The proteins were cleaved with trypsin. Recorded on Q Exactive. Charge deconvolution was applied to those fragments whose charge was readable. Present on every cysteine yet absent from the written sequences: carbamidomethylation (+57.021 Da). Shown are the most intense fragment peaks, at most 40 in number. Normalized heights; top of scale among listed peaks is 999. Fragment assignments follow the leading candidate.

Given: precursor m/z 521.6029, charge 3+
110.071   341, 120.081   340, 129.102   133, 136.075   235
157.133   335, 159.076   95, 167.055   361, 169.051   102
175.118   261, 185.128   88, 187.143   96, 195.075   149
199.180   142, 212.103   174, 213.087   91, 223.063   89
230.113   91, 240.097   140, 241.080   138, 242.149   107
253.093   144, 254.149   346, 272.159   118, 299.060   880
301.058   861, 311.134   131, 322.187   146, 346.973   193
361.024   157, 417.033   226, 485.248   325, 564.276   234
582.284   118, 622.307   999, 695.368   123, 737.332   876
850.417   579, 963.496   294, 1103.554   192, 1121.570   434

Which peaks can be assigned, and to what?
y1 (175.118), y2 (322.187), y3 (485.248), y4 (622.307), y5 (737.332), y6 (850.417), y7 (963.496), y9 (1121.570), y9-H2O (1103.554), b2-H2O (240.097), b2-NH3 (241.080), b3-H2O (311.134), b6-H2O (582.284), b7-H2O (695.368), a2 (230.113), int. AI-CO (157.133), int. GT (159.076), int. AI (185.128), int. AIG (242.149), int. DH (253.093), int. IGT-H2O (254.149), int. IGT (272.159), imm(H) (110.071), imm(F) (120.081), imm(Y) (136.075)

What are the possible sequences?
  QEAIGTLIDHYFR	99%

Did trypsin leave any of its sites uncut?
No, none.

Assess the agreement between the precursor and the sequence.
Error in ppm: -1.3 (calculated m/z 521.6036).

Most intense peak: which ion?
Peak m/z 622.307 -> y4: the last 4 residues (HYFR), charge 1+.

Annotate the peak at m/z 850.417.
m/z 850.417 corresponds to y6, i.e. the last 6 residues (IDHYFR), charge 1+.